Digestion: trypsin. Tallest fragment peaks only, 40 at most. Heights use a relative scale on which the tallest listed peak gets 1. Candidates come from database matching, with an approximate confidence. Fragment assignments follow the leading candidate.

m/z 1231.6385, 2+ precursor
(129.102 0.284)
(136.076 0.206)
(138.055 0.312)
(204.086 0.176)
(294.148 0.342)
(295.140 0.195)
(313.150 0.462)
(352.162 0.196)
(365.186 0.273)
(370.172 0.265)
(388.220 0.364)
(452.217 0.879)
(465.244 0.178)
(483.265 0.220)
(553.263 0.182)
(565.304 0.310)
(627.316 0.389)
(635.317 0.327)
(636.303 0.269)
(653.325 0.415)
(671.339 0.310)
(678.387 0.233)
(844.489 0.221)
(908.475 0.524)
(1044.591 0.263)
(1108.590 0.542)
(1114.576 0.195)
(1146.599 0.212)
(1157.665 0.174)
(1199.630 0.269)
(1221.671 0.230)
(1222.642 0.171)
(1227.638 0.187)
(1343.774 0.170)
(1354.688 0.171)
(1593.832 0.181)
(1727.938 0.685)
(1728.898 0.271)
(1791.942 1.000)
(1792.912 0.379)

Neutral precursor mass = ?
The expression (m/z − 1.00728) × 2 evaluates to 2461.262 Da.

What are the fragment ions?
129.102: y1-H2O
294.148: y2
295.140: PSQ-H2O internal
313.150: PSQ internal
365.186: y3
370.172: GPSQ internal
388.220: y4-CH4SO
452.217: y4
465.244: b5-H2O
553.263: b6-NH3
565.304: y5
653.325: b7-H2O
671.339: b7
678.387: y6
908.475: y8
1044.591: y10-CH4SO
1108.590: y10
1146.599: y22^2
1221.671: y11
1222.642: parent-H2O^2
1343.774: y13-CH4SO
1354.688: b14
1593.832: y15
1727.938: y17-CH4SO
1791.942: y17

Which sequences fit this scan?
{"LGPSQSTPTGESVISITELISAM(ox)K": "very high, 99%"}

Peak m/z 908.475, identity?
The m/z 908.475 peak is y8, meaning the last 8 residues (TELISAMK), charge 1+.

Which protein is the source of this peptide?
Mitochondrial proton/calcium exchanger protein (Letm1, Q9Z2I0), residues 634 to 657.

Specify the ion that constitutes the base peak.
The annotation at m/z 1791.942 is y17, which stands for the last 17 residues (PTGESVISITELISAMK), charge 1+.

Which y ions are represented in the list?
y2, y3, y4, y5, y6, y8, y10, y11, y15, y17 and y22.